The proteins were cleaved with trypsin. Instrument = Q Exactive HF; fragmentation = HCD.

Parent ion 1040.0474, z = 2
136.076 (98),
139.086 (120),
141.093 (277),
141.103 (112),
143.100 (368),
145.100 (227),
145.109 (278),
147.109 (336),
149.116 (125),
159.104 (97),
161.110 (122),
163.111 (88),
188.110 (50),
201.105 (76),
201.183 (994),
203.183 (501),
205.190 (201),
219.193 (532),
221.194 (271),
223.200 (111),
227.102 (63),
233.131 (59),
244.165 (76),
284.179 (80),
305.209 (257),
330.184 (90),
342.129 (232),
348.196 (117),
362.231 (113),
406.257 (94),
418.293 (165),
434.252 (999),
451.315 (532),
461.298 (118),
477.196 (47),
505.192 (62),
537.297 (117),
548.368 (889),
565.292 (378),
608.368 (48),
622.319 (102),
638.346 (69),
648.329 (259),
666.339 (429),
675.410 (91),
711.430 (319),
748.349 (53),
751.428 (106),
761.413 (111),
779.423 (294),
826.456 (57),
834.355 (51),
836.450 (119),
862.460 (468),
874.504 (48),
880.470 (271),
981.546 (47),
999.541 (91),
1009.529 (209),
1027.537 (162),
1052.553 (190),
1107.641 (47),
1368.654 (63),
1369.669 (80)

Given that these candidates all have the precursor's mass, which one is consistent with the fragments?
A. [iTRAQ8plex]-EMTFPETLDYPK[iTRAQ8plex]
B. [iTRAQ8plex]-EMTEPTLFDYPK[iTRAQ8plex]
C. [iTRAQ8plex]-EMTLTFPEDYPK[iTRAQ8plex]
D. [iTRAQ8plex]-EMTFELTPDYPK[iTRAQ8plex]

Answer: C

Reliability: 99%
Assignments: [(434.252, "b1"), (548.368, "y2"), (451.315, "y1"), (862.460, "b5-H2O"), (666.339, "b3"), (565.292, "b2"), (711.430, "y3"), (779.423, "b4"), (880.470, "b5"), (648.329, "b3-H2O"), (305.209, "tag ion"), (342.129, "int(PED)"), (1009.529, "b6-H2O"), (1052.553, "y6"), (1027.537, "b6"), (537.297, "a2"), (761.413, "b4-H2O"), (751.428, "a4"), (136.076, "imm. Y"), (406.257, "a1"), (999.541, "a6"), (1369.669, "b9 M+1"), (638.346, "a3"), (227.102, "int(PE)"), (1368.654, "b9"), (505.192, "int(PEDY)"), (826.456, "y4")]